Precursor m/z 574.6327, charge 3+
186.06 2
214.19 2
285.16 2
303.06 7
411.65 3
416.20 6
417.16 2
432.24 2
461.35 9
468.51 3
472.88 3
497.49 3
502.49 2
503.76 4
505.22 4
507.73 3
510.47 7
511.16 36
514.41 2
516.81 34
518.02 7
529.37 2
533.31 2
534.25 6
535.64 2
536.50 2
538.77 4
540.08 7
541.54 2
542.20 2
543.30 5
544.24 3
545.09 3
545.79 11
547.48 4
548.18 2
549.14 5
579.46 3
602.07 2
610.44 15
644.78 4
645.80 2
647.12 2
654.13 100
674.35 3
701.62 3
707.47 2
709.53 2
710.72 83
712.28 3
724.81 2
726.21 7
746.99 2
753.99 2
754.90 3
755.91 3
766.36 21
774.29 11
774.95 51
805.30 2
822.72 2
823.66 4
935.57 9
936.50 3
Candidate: SSQLSNAIVDKFEQR
Confidence in the match: 0.99
PTMs: none
Formula: C73H120N22O26
Mass error: +1.1 ppm
Share of listed intensity explained: 54%
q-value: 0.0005
From protein: Complement C8 gamma chain (C8G, A0A8V1A8R6)
Position in protein: 189-203
Species: Gallus gallus
Residues the ladder does not order: Q3-L4, N6-I8, V9-R15
Peak labels: {"416.20": "b4+", "417.16": "b4+ 13C", "461.35": "y7++", "516.81": "y13+++", "545.79": "y14+++", "610.44": "y10++", "654.13": "y11++", "710.72": "y12++ or b13++", "766.36": "b14-NH3++ or y13-NH3++", "774.29": "b14++ or y13++"}

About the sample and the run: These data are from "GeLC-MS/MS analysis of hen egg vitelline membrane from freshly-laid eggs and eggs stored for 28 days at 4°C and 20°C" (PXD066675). The sample material stems from Gallus gallus. Recorded for this sample: strain: Lohmann Tradition laying hens; material: egg vitelline membrane; time: 28 days storage; treatment: storage at 4 °C. The peptides result from digestion with trypsin. The spectra were recorded on LTQ Orbitrap Velos. The fragment scans are low resolution (about ±0.5 m/z).